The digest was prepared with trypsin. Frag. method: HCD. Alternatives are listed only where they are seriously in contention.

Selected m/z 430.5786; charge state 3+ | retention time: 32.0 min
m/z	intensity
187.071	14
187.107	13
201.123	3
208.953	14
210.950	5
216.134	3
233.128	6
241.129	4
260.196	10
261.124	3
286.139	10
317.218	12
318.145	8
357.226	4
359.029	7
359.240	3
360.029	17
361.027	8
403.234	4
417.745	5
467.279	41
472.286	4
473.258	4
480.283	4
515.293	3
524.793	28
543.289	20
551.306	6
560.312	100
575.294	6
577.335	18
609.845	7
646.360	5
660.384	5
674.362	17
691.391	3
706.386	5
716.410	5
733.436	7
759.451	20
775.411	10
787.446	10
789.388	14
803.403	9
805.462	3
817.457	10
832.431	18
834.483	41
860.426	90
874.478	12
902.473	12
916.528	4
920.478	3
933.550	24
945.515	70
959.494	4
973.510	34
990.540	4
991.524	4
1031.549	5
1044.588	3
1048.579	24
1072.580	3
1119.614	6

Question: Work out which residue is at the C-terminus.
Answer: K = lysine.

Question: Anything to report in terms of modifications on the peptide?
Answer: No, nothing to report.

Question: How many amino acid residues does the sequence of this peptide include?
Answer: It has 12 residues.

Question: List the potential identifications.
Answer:
#1 AVADVTRPYGIK - almost certain, 99%

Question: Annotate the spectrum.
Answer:
* 187.071 = internal AD
* 201.123 = internal VT
* 233.128 = internal PY-CO
* 260.196 = y2
* 261.124 = internal PY
* 286.139 = internal VAD
* 317.218 = y3
* 318.145 = internal PYG
* 357.226 = internal VTR
* 417.745 = y7++
* 467.279 = y8++
* 480.283 = y4
* 524.793 = y9++
* 551.306 = y10-H2O++
* 560.312 = y10++
* 577.335 = y5
* 609.845 = y11++
* 716.410 = y6-NH3
* 733.436 = y6
* 817.457 = y7-NH3
* 834.483 = y7
* 916.528 = y8-NH3
* 933.550 = y8
* 945.515 = a9
* 973.510 = b9
* 1031.549 = y9-NH3
* 1048.579 = y9
* 1119.614 = y10

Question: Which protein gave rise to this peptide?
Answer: Hydrogenase, putative (CT0474, Q8KF58), residues 195 to 206.